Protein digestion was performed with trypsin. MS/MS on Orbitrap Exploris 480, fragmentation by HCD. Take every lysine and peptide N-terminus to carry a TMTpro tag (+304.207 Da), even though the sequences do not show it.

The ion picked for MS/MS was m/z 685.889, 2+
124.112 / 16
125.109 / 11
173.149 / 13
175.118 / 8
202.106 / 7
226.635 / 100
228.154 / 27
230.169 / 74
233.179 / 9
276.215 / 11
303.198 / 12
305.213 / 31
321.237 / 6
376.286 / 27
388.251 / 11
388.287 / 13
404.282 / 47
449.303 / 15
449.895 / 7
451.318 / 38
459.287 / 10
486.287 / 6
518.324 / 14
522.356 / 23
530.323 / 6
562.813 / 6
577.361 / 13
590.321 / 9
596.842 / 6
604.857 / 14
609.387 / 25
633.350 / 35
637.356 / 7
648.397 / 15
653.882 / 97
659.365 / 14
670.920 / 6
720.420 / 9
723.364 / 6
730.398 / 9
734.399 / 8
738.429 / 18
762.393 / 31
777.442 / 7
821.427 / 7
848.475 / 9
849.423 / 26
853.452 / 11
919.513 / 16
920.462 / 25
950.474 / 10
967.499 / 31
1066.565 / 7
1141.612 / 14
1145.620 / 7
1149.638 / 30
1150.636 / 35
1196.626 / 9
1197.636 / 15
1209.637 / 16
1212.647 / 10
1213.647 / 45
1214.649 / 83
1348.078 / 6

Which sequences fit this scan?
VNDESAK (almost certain, 99%)

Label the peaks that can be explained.
y1 = 451.318, y2 = 522.356, y3 = 609.387, y4 = 738.429, y5 = 853.452, y6 = 967.499, b1 = 404.282, b2 = 518.324, b3 = 633.350, b4 = 762.393, b5 = 849.423, b6 = 920.462, y4-18 = 720.420, y6-17 = 950.474, a1 = 376.286, a4 = 734.399, a5 = 821.427, cleaved tag = 305.213

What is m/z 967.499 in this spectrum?
At m/z 967.499 the ion is y6, which denotes the last 6 residues (NDESAK), charge 1+.

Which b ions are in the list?
b1, b2, b3, b4, b5 and b6.

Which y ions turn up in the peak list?
y1, y2, y3, y4, y5 and y6.

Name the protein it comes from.
Apolipoprotein B-100 (Apob, E9Q414), residues 1079 to 1085.